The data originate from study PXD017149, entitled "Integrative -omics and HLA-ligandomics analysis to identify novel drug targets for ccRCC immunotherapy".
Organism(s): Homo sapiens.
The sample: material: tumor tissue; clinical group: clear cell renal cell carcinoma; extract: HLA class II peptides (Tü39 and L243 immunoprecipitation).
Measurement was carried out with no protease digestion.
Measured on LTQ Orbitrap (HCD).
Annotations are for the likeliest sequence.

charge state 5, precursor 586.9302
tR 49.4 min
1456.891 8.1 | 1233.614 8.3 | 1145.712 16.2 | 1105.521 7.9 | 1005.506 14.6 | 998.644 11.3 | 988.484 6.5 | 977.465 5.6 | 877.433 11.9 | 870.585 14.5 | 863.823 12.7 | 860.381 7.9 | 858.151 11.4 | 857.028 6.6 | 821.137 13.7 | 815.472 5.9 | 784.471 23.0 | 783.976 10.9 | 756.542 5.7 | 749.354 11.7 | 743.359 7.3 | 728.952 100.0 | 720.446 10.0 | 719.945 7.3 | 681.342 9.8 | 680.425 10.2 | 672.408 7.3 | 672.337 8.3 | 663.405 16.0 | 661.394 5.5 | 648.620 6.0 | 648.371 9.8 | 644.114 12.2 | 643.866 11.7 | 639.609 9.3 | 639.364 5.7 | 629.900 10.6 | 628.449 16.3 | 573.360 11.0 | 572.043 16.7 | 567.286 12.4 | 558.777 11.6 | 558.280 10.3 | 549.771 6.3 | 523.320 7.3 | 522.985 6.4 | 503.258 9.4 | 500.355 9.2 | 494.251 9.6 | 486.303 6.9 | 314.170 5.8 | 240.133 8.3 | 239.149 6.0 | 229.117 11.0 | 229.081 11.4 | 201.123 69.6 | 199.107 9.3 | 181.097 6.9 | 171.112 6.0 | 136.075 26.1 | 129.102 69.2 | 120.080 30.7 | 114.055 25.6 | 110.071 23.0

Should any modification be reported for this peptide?
Yep: acetylation on the N-terminus.

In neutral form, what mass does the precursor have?
2929.615 Da = 5 × (m/z − 1.00728).

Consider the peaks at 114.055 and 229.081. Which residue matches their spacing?
Taking the difference yields 115.026, in agreement with aspartate (D), residue mass 115.027.

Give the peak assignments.
500.355 y4
628.449 y5
756.542 y6
870.585 y7
998.644 y8
1145.712 y9
573.360 y9 2+
629.900 y10 2+
680.425 y11 2+
1456.891 y12
728.952 y12 2+
486.303 y12 3+
857.028 y14 2+
821.137 y20 3+
863.823 y21 3+
114.055 b1
229.081 b2
558.280 b14 3+
719.945 y12-H2O 2+
783.976 y13-H2O 2+
784.471 y13-NH3 2+
314.170 a3
171.112 internal PT-CO
181.097 internal PT-H2O
199.107 internal PT
201.123 internal DI-CO
229.117 internal DI
503.258 internal IFQN
120.080 Imm-F
136.075 Imm-Y
720.446 y12-H2O 2+ isotope

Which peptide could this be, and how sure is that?
[+42.0106]-ADIQTERAYQKQPTIFQNKKRVLL, probability 0.99

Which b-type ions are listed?
b1, b2 and b14.

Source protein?
Small ribosomal subunit protein uS17 (RPS11, P62280), residues 2 to 25.

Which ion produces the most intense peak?
m/z 728.952 is identified as y12 2+, representing the last 12 residues (PTIFQNKKRVLL), charge 2+.